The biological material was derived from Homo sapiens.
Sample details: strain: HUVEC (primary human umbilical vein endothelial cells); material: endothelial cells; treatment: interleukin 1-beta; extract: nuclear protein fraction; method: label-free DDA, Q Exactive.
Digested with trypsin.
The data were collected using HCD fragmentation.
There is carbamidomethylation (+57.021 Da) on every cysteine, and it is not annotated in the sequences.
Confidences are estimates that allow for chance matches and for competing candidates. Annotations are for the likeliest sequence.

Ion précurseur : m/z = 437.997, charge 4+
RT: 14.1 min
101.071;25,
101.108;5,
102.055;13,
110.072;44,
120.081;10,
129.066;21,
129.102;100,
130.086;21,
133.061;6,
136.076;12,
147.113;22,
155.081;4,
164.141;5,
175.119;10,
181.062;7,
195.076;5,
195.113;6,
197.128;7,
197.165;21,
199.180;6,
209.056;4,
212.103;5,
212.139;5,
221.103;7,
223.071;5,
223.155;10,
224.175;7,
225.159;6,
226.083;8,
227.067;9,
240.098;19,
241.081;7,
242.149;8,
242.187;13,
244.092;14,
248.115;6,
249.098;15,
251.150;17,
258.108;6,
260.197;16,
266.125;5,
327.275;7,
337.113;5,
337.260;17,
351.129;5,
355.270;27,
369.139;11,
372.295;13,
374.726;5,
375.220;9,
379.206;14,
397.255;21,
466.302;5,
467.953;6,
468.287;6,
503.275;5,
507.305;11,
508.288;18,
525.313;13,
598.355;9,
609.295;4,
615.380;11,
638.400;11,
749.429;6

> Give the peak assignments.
{"147.113": "y1", "260.197": "y2", "397.255": "y3", "525.313": "y4", "638.400": "y5", "242.187": "b2", "355.270": "b3", "598.355": "b5", "129.102": "y1-H2O", "130.086": "y1-NH3", "507.305": "y4-H2O", "508.288": "y4-NH3", "749.429": "y6-NH3", "375.220": "y6-NH3++", "224.175": "b2-H2O", "225.159": "b2-NH3", "337.260": "b3-H2O", "466.302": "b4-NH3", "101.108": "a1", "327.275": "a3", "379.206": "internal-IQH", "101.071": "imm Q", "102.055": "imm E", "110.072": "imm H"}

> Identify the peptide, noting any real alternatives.
1. KLIQDQQEQIQHLK, 0.99

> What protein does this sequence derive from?
DNA repair protein RAD50 (RAD50, Q92878), residues 851 to 864.